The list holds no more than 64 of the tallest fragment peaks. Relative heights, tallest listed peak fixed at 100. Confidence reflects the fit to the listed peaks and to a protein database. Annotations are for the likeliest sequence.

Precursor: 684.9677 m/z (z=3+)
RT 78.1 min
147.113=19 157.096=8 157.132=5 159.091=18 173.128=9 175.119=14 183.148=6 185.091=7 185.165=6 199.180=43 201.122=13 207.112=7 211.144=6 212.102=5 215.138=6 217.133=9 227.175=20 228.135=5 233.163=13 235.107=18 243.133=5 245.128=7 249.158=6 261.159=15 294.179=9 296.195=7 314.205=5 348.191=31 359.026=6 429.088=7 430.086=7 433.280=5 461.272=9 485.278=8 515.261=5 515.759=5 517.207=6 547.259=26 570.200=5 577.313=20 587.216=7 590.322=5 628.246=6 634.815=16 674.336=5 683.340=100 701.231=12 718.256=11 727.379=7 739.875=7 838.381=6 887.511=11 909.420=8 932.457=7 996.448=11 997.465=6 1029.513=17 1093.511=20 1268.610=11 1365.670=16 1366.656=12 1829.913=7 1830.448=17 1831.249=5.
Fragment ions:
- y1, 147.113
- y2, 294.179
- y4, 577.313
- y6, 838.381
- y7, 909.420
- y8, 996.448
- y9, 1093.511
- y9^2+, 547.259
- b5, 587.216
- b6, 718.256
- y8-CH4SO, 932.457
- y9-CH4SO, 1029.513
- y9-CH4SO^2+, 515.261
- b5-NH3, 570.200
- b6-NH3, 701.231
- int. PSANM[Oxidation], 517.207
- imm. W, 159.091
- y9-CH4SO^2+ isotope, 515.759
Candidates, best first:
1. WNGDNMLEPSANM[Oxidation]PWFK, secure
Formula: C92H129N23O27S2
Monoisotopic mass: 2051.8870 Da
Mass error: -2.8 ppm
Bond coverage: 9 of 16
Neutral mass: 2051.881 Da

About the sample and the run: Sample from Homo sapiens. Recorded for this sample: strain: HEK293; material: cell lysate; extract: GFP-Trap affinity pull-down. Digestion of the proteins employed trypsin. Mass spectrometer Q Exactive HF-X, fragmentation HCD.